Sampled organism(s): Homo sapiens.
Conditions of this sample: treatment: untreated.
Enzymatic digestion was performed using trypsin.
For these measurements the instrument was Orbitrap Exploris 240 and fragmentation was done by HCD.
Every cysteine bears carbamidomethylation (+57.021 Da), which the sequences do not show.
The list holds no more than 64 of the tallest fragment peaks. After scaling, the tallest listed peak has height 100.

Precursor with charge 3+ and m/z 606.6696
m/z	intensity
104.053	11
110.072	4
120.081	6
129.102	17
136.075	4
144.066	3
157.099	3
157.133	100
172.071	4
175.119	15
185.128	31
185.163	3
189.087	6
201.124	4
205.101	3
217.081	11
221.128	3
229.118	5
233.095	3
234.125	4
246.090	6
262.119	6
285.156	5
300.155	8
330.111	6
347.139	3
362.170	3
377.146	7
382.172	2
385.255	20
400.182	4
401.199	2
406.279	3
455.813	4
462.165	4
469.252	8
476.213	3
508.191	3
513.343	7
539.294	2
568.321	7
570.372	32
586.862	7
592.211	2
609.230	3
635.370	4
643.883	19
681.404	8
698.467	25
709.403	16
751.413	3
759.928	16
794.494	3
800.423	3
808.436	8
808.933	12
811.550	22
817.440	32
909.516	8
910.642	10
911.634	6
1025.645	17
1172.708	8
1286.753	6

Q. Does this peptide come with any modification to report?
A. None to report.

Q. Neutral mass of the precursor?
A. With 1.00728 as the proton mass, (m/z − 1.00728) × 3 = 1816.987 Da.

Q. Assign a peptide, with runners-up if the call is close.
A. ALDTMNFDVIKGKPIR - 0.99

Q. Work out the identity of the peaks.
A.
104.053	imm M
120.081	imm F
157.133	a2
175.119	y1
185.128	b2
189.087	internal DT-CO
201.124	internal LD-CO
205.101	internal TM-CO
217.081	internal DT
229.118	internal LD
233.095	internal TM
234.125	internal NF-CO
246.090	internal MN
262.119	internal NF
300.155	b3
347.139	internal TMN
362.170	internal FDV
377.146	internal NFD
385.255	y3
401.199	b4
406.279	y7++
455.813	y8++
462.165	internal DTMN
476.213	internal NFDV
570.372	y5
586.862	y10++
635.370	y11-NH3++
643.883	y11++
698.467	y6
709.403	y12++
751.413	y13-NH3++
759.928	y13++
808.436	y14-H2O++
808.933	y14-NH3++
811.550	y7
817.440	y14++
1025.645	y9
1172.708	y10
1286.753	y11

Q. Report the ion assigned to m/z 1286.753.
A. The signal at m/z 1286.753 is annotated y11: the last 11 residues (NFDVIKGKPIR), charge 1+.